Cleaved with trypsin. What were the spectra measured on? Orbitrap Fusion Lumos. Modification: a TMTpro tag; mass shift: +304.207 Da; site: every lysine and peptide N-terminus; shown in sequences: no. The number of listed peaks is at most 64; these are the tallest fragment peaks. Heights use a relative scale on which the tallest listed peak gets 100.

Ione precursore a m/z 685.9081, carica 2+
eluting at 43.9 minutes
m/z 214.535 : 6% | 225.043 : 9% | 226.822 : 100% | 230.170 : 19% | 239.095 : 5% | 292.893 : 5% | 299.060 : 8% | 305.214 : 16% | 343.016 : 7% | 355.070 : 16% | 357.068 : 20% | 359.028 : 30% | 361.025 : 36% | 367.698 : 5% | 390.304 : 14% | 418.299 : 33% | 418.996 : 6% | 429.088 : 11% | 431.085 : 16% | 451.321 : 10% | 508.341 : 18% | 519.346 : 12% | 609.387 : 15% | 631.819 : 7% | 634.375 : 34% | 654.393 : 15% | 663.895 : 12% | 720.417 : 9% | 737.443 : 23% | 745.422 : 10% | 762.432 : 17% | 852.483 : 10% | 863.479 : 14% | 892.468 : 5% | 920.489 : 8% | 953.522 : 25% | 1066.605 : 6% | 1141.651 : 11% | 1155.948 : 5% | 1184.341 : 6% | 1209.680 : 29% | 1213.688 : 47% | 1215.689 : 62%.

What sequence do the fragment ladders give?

In neutral form, the 2+ precursor at m/z 685.9081 has a mass of 1369.802 Da.

y series from the C-terminal end, starting value H2O + H+ (19.018):
y1 451.321: +432.303 = K(+304.21)
y2 508.341: +57.020 = G
y3 609.387: +101.046 = T
y4 737.443: +128.056 = Q
y5 852.483: +115.040 = D
y6 953.522: +101.039 = T
Difference between MH+ and the last y ion: 417.29 = L/I with the terminal +304.21

Starting from a proton (1.007), the b series reads from the N-terminus:
b1 418.299: +417.292 = L/I with the terminal +304.21
b2 519.346: +101.047 = T
b3 634.375: +115.029 = D
b4 762.432: +128.057 = Q
b5 863.479: +101.047 = T
b6 920.489: +57.010 = G
MH+ minus water minus the last b ion: 432.31 = K(+304.21)

Matched peptide: ITDQTGK. Calculated mass: 1369.806 Da. These steps cannot tell L from I.

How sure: near certain
Assigned peaks: 451.321 is y1, 508.341 is y2, 609.387 is y3, 737.443 is y4, 852.483 is y5, 953.522 is y6, 418.299 is b1, 519.346 is b2, 634.375 is b3, 762.432 is b4, 863.479 is b5, 920.489 is b6, 720.417 is y4-NH3, 390.304 is a1, 305.214 is intact tag